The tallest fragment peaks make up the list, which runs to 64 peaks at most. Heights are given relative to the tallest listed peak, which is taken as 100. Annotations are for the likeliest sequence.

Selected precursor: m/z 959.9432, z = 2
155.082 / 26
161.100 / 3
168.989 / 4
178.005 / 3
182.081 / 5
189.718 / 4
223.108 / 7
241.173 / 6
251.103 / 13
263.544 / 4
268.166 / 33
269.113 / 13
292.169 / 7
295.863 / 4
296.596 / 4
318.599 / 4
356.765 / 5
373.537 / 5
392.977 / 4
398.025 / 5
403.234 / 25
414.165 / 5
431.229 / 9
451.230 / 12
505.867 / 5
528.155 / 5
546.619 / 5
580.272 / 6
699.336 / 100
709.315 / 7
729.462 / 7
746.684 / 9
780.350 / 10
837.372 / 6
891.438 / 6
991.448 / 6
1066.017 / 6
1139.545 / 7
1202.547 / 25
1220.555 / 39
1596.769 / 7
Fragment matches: 182.081 -> y1 +Y | 269.113 -> y2 +S | 699.336 -> y6 | 1139.545 -> y11 | 709.315 -> b8 | 780.350 -> b9 +A | 837.372 -> b10 +G | 991.448 -> b12 +PG | 1220.555 -> b14 +TQ | 251.103 -> y2-H2O | 414.165 -> y3-H2O | 1202.547 -> b14-H2O | 155.082 -> internal GP | 268.166 -> internal PGL | 431.229 -> internal PGLY | 451.230 -> internal PGPAAG
Best match: EEAGPGPAAGPGTQPGLYSY - highly likely
Calculated monoisotopic mass: 1917.8745 Da
Precursor error: -1.4 ppm
Share of listed intensity explained: 68%
Bond coverage: 7 of 19
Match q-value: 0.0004
Protein: tRNA (uracil-5-)-methyltransferase homolog A (Trmt2a, Q8BNV1)
Peptide ends: one end was not made by the enzyme

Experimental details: The sample originates from Mus musculus. The protein sample was treated with trypsin for digestion. The data come from Q Exactive HF. These are deconvoluted peaks, so an ion of higher charge, the precursor included, can appear at its 1+ m/z.